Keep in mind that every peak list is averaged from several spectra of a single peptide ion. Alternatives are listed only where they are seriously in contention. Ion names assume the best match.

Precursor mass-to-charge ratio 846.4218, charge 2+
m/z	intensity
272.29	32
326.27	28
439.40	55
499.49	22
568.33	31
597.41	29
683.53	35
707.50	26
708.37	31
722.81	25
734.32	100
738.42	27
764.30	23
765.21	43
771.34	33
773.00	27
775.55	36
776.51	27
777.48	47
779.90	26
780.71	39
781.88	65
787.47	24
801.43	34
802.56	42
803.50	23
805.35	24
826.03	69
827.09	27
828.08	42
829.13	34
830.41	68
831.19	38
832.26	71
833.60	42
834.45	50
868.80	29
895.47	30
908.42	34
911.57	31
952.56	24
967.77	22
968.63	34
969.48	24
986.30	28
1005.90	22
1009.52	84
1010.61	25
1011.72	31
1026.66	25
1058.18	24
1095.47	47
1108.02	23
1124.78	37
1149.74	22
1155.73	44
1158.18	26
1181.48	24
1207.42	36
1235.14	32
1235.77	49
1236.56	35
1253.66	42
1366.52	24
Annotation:
y2	272.29
y5	597.41
y8	895.47
y9	952.56
y10	1009.52
y11	1124.78
y12	1253.66
y13	1366.52
b3	326.27
b4	439.40
b5	568.33
b6	683.53
b10	967.77
y5-H3PO4	499.49
y6-H2O	707.50
y10-H3PO4	911.57
y11-H3PO4	1026.66
y12-H3PO4	1155.73
b13-H3PO4	1235.77
y10 M+1	1010.61
Best candidate: (+28.03)-ALLIEDGGGLQS(+79.97)ASPR 85% / (+28.03)-ALLIEDGGGLQSAS(+79.97)PR 15%
Modifications: dimethylation on the N-terminus and phosphorylation on S12 | Formula: C69H119N20O27P | Theoretical neutral mass: 1690.8291 Da | Explained intensity: 30% | Protein match: Protein REDUCED WALL ACETYLATION 2 (RWA2, Q0WW17) | Order taken from the database: A1-L3, G9-L10, S12-S14, P15-R16

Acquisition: Taxon: Arabidopsis thaliana. Which fragmentation method? CID. MS2 resolution: low (0.5 m/z tolerance).